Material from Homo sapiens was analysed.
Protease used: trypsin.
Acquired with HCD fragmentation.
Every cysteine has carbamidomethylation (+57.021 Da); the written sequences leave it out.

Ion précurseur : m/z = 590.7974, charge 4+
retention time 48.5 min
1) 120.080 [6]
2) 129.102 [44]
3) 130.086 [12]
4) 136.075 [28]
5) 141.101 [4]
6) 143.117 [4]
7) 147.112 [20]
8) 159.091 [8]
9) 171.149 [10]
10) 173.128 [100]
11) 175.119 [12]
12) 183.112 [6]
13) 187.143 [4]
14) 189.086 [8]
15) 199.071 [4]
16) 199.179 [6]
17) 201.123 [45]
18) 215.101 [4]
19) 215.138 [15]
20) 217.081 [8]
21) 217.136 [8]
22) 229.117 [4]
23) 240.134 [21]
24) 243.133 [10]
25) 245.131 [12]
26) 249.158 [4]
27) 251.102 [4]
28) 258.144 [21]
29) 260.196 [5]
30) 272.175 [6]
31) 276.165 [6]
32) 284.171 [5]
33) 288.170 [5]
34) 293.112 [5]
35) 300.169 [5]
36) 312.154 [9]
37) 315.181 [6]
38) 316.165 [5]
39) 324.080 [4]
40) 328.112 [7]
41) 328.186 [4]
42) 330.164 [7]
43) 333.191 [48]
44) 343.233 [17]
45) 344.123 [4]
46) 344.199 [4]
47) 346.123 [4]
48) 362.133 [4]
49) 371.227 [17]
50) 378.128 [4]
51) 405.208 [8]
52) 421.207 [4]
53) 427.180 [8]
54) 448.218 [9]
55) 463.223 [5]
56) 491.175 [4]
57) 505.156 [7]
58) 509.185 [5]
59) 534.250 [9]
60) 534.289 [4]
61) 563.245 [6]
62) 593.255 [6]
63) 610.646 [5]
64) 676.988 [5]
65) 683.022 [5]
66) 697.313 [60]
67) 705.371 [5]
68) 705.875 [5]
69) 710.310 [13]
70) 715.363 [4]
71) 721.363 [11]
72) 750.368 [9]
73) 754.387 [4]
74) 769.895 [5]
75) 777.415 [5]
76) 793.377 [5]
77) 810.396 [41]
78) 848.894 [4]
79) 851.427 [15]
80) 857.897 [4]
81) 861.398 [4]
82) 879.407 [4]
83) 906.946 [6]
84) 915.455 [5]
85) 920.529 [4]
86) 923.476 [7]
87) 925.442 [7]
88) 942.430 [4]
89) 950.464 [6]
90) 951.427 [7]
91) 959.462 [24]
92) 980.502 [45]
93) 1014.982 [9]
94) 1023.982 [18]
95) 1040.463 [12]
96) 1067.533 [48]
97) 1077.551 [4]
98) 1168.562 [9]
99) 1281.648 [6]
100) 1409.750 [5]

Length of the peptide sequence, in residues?
A total of 19 residues.

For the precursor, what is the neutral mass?
Mass (neutral) 2359.160 Da, computed as (m/z − 1.00728) × 4.

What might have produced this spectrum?
ISLESEYEKIKDSKFDDWK [very strong]

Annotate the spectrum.
120.080 = imm F | 129.102 = y1-H2O | 130.086 = y1-NH3 | 136.075 = imm Y | 147.112 = y1 | 159.091 = imm W | 173.128 = a2 | 183.112 = b2-H2O | 201.123 = b2 | 312.154 = SLE-H2O internal | 315.181 = y2-H2O | 316.165 = y2-NH3 | 328.112 = ESE-H2O internal | 330.164 = SLE internal | 333.191 = y2 | 346.123 = ESE internal | 371.227 = EKI internal | 378.128 = FDD internal | 421.207 = YEK internal | 448.218 = y3 | 463.223 = y7(2+) | 509.185 = ESEY internal | 534.289 = YEKI internal | 563.245 = y4 | 705.371 = y11(2+) | 705.875 = y11(2+) M+1 | 710.310 = y5 | 769.895 = y12(2+) | 851.427 = y13(2+) | 906.946 = y14-H2O(2+) | 925.442 = y7 | 950.464 = y15-H2O(2+) | 951.427 = b8 | 959.462 = y15(2+) | 1014.982 = y16-H2O(2+) | 1023.982 = y16(2+) | 1040.463 = y8 | 1168.562 = y9 | 1281.648 = y10 | 1409.750 = y11

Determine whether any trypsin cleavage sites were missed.
No cut occurred after K9, K11 and K14, so the count is 3.

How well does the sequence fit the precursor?
Against the calculated m/z of 590.7969, the error is +0.9 ppm.